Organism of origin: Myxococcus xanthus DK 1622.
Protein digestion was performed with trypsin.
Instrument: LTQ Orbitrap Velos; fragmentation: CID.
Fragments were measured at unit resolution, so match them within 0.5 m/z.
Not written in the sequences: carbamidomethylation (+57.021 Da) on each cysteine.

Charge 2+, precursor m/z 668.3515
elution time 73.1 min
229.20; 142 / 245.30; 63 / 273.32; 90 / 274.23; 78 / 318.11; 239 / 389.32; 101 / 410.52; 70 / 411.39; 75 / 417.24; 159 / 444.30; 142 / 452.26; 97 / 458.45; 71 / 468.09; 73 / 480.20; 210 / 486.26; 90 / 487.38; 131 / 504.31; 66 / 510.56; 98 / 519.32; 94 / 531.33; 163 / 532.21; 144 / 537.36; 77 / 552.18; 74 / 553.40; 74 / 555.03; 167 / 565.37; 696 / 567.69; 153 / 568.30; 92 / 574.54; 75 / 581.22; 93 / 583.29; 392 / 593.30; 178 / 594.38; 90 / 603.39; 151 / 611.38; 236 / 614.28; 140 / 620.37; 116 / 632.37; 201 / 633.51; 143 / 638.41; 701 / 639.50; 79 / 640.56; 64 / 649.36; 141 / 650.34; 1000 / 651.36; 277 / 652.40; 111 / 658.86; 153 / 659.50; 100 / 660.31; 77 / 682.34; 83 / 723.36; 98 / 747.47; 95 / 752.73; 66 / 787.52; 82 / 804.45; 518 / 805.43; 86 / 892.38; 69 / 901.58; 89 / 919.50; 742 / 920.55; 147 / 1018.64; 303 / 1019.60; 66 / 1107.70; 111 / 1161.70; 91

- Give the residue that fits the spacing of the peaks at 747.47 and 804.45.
  It works out to 56.98, which fits glycine (G) (residue mass 57.02).

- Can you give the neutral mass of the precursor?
  From (m/z − 1.00728) × 2 we get 1334.688 Da.

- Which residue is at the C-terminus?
  Arginine, written R.

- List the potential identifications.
  GLFVDGDTSGLVR (confidence 99%)

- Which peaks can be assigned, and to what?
  y9	919.50
y8	804.45
y11²⁺	583.29
y10	1018.64
b3	318.11
y6	632.37
y5	531.33
b4	417.24
y9 isotope	920.55
y4	444.30
a4	389.32
precursor-H2O²⁺	659.50
y7	747.47
b12	1161.70
y2	274.23
b9	892.38
a5	504.31
y10 isotope	1019.60